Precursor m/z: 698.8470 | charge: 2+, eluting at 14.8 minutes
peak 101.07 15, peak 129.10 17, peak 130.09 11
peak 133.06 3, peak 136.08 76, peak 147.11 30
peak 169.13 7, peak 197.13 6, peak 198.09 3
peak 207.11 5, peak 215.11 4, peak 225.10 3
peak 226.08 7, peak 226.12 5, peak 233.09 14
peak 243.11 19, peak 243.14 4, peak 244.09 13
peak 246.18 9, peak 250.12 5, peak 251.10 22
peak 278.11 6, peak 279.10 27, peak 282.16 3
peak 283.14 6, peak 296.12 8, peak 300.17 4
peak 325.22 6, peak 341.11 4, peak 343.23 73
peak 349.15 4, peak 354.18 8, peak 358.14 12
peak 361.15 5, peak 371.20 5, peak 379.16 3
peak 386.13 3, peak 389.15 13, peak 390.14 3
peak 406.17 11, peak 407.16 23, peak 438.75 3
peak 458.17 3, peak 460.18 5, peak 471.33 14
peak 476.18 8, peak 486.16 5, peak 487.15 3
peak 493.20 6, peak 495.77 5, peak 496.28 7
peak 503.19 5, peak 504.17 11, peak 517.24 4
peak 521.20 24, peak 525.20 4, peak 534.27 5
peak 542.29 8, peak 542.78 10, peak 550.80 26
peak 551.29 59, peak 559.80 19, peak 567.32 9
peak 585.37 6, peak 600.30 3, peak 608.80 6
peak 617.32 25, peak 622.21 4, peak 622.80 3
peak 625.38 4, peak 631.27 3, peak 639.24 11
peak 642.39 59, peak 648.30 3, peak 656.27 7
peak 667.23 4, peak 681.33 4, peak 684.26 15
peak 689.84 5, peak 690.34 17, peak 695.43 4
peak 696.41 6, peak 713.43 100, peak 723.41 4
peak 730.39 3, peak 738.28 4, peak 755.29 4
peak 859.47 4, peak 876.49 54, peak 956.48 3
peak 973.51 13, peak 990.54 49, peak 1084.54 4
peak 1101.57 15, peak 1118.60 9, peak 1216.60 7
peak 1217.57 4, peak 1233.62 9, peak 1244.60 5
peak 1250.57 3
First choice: YDQNYAGNKPVK (confident, 99%)
PTMs: none; Matched intensity: 80%
Peaks accounted for:
- y7, 713.43
- imm(Y), 136.08
- y3, 343.23
- y6, 642.39
- y10-NH3²⁺, 551.29
- y8, 876.49
- y9, 990.54
- y1, 147.11
- b2, 279.10
- y11²⁺, 617.32
- b4, 521.20
- b3, 407.16
- a2, 251.10
- internal QN, 243.11
- y10²⁺, 559.80
- y1-H2O, 129.10
- p-NH3²⁺, 690.34
- imm(Q), 101.07
- y10-NH3, 1101.57
- b5, 684.26
- y4, 471.33
- b3-H2O, 389.15
- internal DQ, 244.09
- y9-NH3, 973.51
- internal DQN, 358.14
- b4-NH3, 504.17
- internal QNY, 406.17
- y1-NH3, 130.09
- y10, 1118.60
- y11, 1233.62
- y2, 246.18
- a5, 656.27
- internal PV-CO, 169.13
- y11-NH3, 1216.60
- a4, 493.20
- internal NY, 278.11
- internal PV, 197.13
- y5, 585.37
- y3-H2O, 325.22
- y11-NH3²⁺, 608.80
- y7-NH3, 696.41
- p-H2O²⁺, 689.84
- internal AGNK, 371.20
- y9²⁺, 495.77
- internal NY-CO, 250.12
- b4-H2O, 503.19
- internal NK, 243.14
- internal GNK, 300.17
- internal NYA, 349.15
- b5-NH3, 667.23
- internal QN-CO, 215.11
- b6-NH3, 738.28
- y8-NH3, 859.47
- a3, 379.16
- y8²⁺, 438.75
- b11, 1250.57

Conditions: Conditions of this sample: run type: standard. The fragmentation method was HCD. Material: synthetic peptides.